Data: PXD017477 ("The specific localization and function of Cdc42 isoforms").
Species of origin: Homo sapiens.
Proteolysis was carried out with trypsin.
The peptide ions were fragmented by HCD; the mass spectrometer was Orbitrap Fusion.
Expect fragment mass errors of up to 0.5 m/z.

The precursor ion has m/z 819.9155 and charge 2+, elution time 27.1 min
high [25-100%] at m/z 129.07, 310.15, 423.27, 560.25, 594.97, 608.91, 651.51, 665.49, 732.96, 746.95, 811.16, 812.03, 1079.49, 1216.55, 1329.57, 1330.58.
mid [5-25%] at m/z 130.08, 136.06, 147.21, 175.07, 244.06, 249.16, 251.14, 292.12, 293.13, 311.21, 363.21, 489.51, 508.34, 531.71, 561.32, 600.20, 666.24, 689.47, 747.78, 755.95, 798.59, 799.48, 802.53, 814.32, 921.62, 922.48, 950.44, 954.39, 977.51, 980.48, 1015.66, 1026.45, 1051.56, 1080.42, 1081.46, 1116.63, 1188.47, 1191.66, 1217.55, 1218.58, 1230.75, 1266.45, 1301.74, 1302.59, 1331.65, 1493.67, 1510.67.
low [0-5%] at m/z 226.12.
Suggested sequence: SSSFNTGRIEHLYK [0.99]
Mods: none; Theoretical neutral mass: 1637.8162 Da; Precursor mass error: +0.2 ppm; Cleavages seen: 10 of 13; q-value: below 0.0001; Taxon: Homo sapiens; Precursor neutral mass: 1637.816 Da; Residues whose order the peaks leave open: S3-F4, G7-R8
Assignments: 310.15 [y2], 423.27 [y3], 560.25 [y4], 802.53 [y6], 1015.66 [y8], 508.34 [y8(2+)], 1116.63 [y9], 1230.75 [y10], 732.96 [y12(2+)], 175.07 [b2], 950.44 [b9], 1079.49 [b10], 1216.55 [b11], 608.91 [b11(2+)], 1329.57 [b12], 665.49 [b12(2+)], 746.95 [b13(2+)], 129.07 [y1-H2O], 292.12 [y2-H2O], 244.06 [b3-H2O], 922.48 [a9], 1188.47 [a11], 147.21 [y1 or a2], 689.47 [y5 or y11(2+)], 811.16 [parent-H2O(2+)], 136.06 [imm Y], 561.32 [y4 M+1], 1080.42 [b10 M+1], 1217.55 [b11 M+1], 1330.58 [b12 M+1]